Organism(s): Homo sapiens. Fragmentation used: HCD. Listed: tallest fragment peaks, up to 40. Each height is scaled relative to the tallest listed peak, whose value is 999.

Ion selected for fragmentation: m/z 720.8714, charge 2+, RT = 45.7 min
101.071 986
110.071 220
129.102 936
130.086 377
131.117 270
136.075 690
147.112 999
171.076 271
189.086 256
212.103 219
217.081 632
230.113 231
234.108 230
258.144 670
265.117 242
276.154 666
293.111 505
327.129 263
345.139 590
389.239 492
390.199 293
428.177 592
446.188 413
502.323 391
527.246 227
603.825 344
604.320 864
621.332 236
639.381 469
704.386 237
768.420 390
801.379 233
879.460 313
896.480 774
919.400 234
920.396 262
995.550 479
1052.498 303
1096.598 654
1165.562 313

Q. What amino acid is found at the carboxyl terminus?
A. The residue is lysine (K).

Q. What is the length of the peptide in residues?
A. Residues: 12.

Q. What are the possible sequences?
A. TDQTVQEHLIEK - 99%

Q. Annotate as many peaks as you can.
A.
y1	147.112
immonium Q	101.071
y1-H2O	129.102
y10-NH3^2+	604.320
y7	896.480
y2-H2O	258.144
y2	276.154
y9	1096.598
b2	217.081
b4-H2O	428.177
b3	345.139
y3	389.239
y8	995.550
y5	639.381
b4	446.188
y4	502.323
y6	768.420
y1-NH3	130.086
y10-H2O^2+	603.825
y7-NH3	879.460
b9	1052.498
b3-H2O	327.129
a2	189.086
int QT	230.113
b5-H2O	527.246
immonium H	110.071
int QT-H2O	212.103

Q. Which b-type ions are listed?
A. b2, b3, b4 and b9.

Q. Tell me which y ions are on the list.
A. y1, y2, y3, y4, y5, y6, y7, y8 and y9.

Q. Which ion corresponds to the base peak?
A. m/z 147.112 is labelled y1, which refers to the last residue (K), charge 1+.

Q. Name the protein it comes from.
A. Exportin-1 (XPO1, O14980), residues 645 to 656.